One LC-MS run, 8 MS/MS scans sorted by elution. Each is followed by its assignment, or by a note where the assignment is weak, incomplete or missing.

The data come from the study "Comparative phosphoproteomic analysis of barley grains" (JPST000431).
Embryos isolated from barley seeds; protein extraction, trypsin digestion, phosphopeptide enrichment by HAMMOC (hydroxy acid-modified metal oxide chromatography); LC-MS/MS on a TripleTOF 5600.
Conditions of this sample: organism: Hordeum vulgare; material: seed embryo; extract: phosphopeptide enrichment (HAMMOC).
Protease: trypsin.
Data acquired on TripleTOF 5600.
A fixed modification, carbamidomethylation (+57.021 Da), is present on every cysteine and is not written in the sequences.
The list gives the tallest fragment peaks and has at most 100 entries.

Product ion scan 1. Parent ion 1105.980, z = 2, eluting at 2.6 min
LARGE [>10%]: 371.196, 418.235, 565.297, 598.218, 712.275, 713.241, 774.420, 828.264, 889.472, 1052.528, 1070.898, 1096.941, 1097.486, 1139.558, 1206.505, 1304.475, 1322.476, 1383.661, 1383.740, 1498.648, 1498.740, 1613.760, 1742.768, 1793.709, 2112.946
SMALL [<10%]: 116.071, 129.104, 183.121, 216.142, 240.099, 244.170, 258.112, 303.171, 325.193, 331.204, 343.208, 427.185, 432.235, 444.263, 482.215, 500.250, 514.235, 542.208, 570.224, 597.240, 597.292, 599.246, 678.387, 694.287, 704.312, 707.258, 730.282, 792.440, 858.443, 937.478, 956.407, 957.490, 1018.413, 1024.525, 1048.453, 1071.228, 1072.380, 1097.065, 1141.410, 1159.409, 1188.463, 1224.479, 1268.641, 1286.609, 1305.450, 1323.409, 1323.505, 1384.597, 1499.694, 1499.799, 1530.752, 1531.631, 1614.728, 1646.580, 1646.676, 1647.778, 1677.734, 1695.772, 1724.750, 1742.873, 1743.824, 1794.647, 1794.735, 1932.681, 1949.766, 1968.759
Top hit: STS[Phospho]LEDDPFSYPNLFSSKP, probability 0.50; or S[Phospho]TSLEDDPFSYPNLFSSKP, probability 0.30; or ST[Phospho]SLEDDPFSYPNLFSSKP, probability 0.20
The peaks do not settle the modification site.
Matched peaks under the best match:
* 116.071 = y1 +P
* 244.170 = y2 +K
* 418.235 = y4 +SS
* 565.297 = y5 +F
* 678.387 = y6 +L
* 792.440 = y7 +N
* 889.472 = y8 +P
* 1052.528 = y9 +Y
* 1139.558 = y10 +S
* 1498.740 = y13 +DPF
* 1613.760 = y14 +D
* 1742.768 = y15 +E
* 598.218 = b5
* 713.241 = b6 +D
* 828.264 = b7 +D
* 1072.380 = b9 +PF
* 1159.409 = b10 +S
* 1322.476 = b11 +Y
* 1646.676 = b14 +PNL
* 1793.709 = b15 +F
* 1048.453 = b18^2+ +SSK
* 774.420 = y7-H2O
* 1268.641 = y11-H2O
* 1724.750 = y15-H2O
* 258.112 = b3-H3PO4
* 371.196 = b4-H3PO4
* 730.282 = b7-H3PO4
* 1141.410 = b10-H2O
* 1304.475 = b11-H2O
* 1695.772 = b15-H3PO4
* 1949.766 = b17-H2O
* 1097.486 = precursor-NH3^2+

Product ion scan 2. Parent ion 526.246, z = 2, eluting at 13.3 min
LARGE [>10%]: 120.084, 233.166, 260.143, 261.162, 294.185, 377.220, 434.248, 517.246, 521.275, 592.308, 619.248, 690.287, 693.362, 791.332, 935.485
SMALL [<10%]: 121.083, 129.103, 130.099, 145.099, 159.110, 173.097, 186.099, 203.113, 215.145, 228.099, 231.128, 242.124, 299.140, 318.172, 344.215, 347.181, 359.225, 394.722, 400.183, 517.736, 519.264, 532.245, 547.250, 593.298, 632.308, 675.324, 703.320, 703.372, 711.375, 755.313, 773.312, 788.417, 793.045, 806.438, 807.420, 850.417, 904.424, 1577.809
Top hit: FLTASGT[Phospho]FK, probability 0.95
Modifications: phosphorylation on T7; Chemical formula: C46H71N10O16P; Bond coverage: 5 of 8; Residues the ladder does not order: S5-T7, F8-K9
Matched peaks:
* 294.185 = y2 +FK
* 619.248 = y5 +SGT[Phospho]
* 690.287 = y6 +A
* 791.332 = y7 +T
* 904.424 = y8 +L
* 261.162 = b2 +FL
* 129.103 = y1-H2O
* 377.220 = y3-H3PO4
* 434.248 = y4-H3PO4
* 521.275 = y5-H3PO4
* 592.308 = y6-H3PO4
* 693.362 = y7-H3PO4
* 773.312 = y7-H2O
* 347.181 = y7-H3PO4^2+
* 806.438 = y8-H3PO4
* 233.166 = a2
* 517.246 = precursor-H2O^2+
* 517.736 = precursor-NH3^2+
* 120.084 = imm(F)

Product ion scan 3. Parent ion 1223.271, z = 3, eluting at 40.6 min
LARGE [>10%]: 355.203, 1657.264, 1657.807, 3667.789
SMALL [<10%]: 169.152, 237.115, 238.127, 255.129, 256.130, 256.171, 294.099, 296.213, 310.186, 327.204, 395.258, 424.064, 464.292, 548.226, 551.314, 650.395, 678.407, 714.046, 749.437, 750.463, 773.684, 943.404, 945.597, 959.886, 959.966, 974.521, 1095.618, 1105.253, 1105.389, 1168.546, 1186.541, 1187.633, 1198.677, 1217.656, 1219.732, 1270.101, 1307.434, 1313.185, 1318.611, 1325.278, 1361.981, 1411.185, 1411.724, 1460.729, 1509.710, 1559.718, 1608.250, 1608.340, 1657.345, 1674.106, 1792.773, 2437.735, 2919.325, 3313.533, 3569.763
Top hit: SPAVPVVVPVSPS[Phospho]PEVQPAGGDGAPKPQPEEQQQGK, probability 0.80; or SPAVPVVVPVS[Phospho]PSPEVQPAGGDGAPKPQPEEQQQGK, probability 0.05
The peaks do not settle the modification site.
Matched peaks under the best match:
* 1168.546 = y10
* 959.966 = y19^2+
* 1270.101 = y24^2+
* 1318.611 = y25^2+ +P
* 2919.325 = y28 +PVS
* 1509.710 = y29^2+ +V
* 256.130 = b3 +SPA
* 355.203 = b4 +V
* 551.314 = b6 +PV
* 650.395 = b7 +V
* 1411.724 = b29^2+
* 1411.185 = y28-H3PO4^2+
* 1460.729 = y29-H3PO4^2+
* 1608.340 = y32-H3PO4^2+
* 1198.677 = b13-H3PO4
* 327.204 = a4
* 3667.789 = precursor

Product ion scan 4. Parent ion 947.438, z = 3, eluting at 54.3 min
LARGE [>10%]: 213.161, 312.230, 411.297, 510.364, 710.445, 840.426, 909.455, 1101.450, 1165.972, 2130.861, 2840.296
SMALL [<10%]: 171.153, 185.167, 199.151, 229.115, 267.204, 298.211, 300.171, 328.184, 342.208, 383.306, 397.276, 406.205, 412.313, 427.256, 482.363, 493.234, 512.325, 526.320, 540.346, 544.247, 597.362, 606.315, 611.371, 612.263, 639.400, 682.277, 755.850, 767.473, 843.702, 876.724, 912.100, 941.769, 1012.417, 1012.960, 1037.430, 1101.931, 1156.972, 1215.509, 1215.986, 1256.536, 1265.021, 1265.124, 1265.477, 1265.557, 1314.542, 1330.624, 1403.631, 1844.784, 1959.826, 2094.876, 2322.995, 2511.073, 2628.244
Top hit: LVVLVDAM[Oxidation]S[Phospho]SKQLEEEAAEGFS[Phospho]RR, probability 0.25; or LVVLVDAM[Oxidation]SS[Phospho]KQLEEEAAEGFS[Phospho]RR, probability 0.20; or LVVLVDAM[Oxidation]S[Phospho]S[Phospho]KQLEEEAAEGFSRR, probability 0.10
The peaks do not settle the modification site.
Matched peaks under the best match:
* 2130.861 = y17
* 1101.450 = y18^2+ +A
* 1265.021 = y21^2+ +LVD
* 843.702 = y21^3+
* 876.724 = y22^3+ +V
* 213.161 = b2 +LV
* 312.230 = b3 +V
* 639.400 = b6 +LVD
* 710.445 = b7 +A
* 2511.073 = y21-H2O
* 1256.536 = y21-NH3^2+
* 185.167 = a2
* 941.769 = precursor-NH3^3+
* 2840.296 = precursor
* 328.184 = int LVD
* 411.297 = int VVLV
* 427.256 = int VLVD

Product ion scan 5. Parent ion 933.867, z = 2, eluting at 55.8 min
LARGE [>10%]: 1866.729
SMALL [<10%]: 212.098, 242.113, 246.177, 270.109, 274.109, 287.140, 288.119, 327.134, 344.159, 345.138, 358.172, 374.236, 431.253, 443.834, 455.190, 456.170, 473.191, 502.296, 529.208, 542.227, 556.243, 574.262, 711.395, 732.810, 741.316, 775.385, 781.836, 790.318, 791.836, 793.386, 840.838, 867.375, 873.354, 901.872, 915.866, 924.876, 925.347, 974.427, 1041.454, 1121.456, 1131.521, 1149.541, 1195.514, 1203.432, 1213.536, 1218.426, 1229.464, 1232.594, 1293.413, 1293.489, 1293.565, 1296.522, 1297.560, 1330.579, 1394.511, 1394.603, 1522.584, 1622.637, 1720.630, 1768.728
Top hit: DATGQTGDM[Oxidation]TGS[Phospho]M[Oxidation]AGQVK, probability 0.80; or DATGQTGDM[Oxidation]T[Phospho]GSM[Oxidation]AGQVK, probability 0.15; or DATGQT[Phospho]GDM[Oxidation]TGSM[Oxidation]AGQVK, probability 0.05
The peaks do not settle the modification site.
Matched peaks under the best match:
* 246.177 = y2 +VK
* 374.236 = y3 +Q
* 431.253 = y4 +G
* 502.296 = y5 +A
* 873.354 = y8 +GS[Phospho]M[Oxidation]
* 1121.456 = y10 +M[Oxidation]T
* 1293.489 = y12 +GD
* 1394.511 = y13 +T
* 1522.584 = y14 +Q
* 790.318 = y15^2+ +G
* 840.838 = y16^2+ +T
* 288.119 = b3 +DAT
* 345.138 = b4 +G
* 473.191 = b5 +Q
* 1720.630 = b17
* 775.385 = y8-H3PO4
* 1195.514 = y12-H3PO4
* 741.316 = y15-H3PO4^2+
* 791.836 = y16-H3PO4^2+
* 270.109 = b3-H2O
* 327.134 = b4-H2O
* 455.190 = b5-H2O
* 456.170 = b5-NH3
* 556.243 = b6-H2O
* 1622.637 = b17-H3PO4
* 924.876 = precursor-H2O^2+
* 925.347 = precursor-NH3^2+
* 358.172 = int ATGQ

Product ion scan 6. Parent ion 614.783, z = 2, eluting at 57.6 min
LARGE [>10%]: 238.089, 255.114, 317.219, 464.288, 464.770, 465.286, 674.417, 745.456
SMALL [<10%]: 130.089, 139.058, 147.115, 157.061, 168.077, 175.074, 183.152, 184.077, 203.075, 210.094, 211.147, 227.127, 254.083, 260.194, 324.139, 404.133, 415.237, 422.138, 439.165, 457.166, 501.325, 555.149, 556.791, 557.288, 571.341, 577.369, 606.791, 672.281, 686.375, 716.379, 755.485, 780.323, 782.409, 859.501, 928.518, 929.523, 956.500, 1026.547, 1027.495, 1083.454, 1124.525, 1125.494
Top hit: DSS[Phospho]NAPLFGLK, probability 0.60; or DS[Phospho]SNAPLFGLK, probability 0.40
The peaks do not settle the modification site.
Matched peaks under the best match:
* 147.115 = y1 +K
* 260.194 = y2 +L
* 317.219 = y3 +G
* 464.288 = y4 +F
* 577.369 = y5 +L
* 674.417 = y6 +P
* 745.456 = y7 +A
* 859.501 = y8 +N
* 555.149 = b5
* 928.518 = y9-H3PO4
* 464.770 = y9-H3PO4^2+
* 457.166 = b5-H3PO4
* 175.074 = a2

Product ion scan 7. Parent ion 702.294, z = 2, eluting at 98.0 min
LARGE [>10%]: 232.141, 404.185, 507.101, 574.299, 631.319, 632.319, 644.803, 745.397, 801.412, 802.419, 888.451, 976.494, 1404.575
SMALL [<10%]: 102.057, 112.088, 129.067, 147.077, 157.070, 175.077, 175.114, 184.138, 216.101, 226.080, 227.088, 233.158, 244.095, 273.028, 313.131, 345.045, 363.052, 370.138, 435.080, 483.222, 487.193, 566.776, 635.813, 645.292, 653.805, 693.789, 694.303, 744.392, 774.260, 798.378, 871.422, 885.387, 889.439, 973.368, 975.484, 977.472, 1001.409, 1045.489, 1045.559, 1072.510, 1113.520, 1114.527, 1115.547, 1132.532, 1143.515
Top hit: S[Phospho]SSSSSGLGGIGDGR, probability 0.35; or SSS[Phospho]SSSGLGGIGDGR, probability 0.30; or SS[Phospho]SSSSGLGGIGDGR, probability 0.25; or SSSS[Phospho]SSGLGGIGDGR, probability 0.10
The peaks do not settle the modification site.
Matched peaks under the best match:
* 232.141 = y2 +GR
* 404.185 = y4 +GD
* 574.299 = y6 +GI
* 631.319 = y7 +G
* 744.392 = y8 +L
* 801.412 = y9 +G
* 888.451 = y10 +S
* 975.484 = y11 +S
* 871.422 = y10-NH3
* 1045.489 = y12-NH3
* 1132.532 = y13-NH3
* 566.776 = y13-NH3^2+
* 244.095 = b3-H3PO4
* 693.789 = precursor-NH3^2+
* 112.088 = imm(R-NH3)

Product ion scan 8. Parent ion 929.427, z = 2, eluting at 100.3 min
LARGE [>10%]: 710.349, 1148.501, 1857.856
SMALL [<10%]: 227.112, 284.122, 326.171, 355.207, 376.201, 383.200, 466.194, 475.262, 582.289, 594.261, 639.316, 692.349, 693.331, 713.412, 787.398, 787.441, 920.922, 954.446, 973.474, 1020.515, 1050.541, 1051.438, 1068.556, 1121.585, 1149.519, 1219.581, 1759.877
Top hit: GPEVQQAPPS[Phospho]PSQVSNR, probability 0.95
Modifications: phosphorylation on S10; Chemical formula: C74H121N24O30P; Bond coverage: 8 of 16; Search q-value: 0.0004; Residues the ladder does not order: G1-E3, P9-S10, P11-Q13, S15-R17
Matched peaks:
* 376.201 = y3 +SNR
* 475.262 = y4 +V
* 787.398 = y7 +PSQ
* 1051.438 = y9 +PS[Phospho]
* 1148.501 = y10 +P
* 284.122 = b3 +GPE
* 383.200 = b4 +V
* 639.316 = b6 +QQ
* 710.349 = b7 +A
* 1050.541 = y10-H3PO4
* 1121.585 = y11-H3PO4
* 692.349 = b7-H2O
* 693.331 = b7-NH3
* 973.474 = b10-H3PO4
* 920.922 = precursor-NH3^2+
* 1857.856 = precursor
* 326.171 = int PEV
* 582.289 = int PEVQQ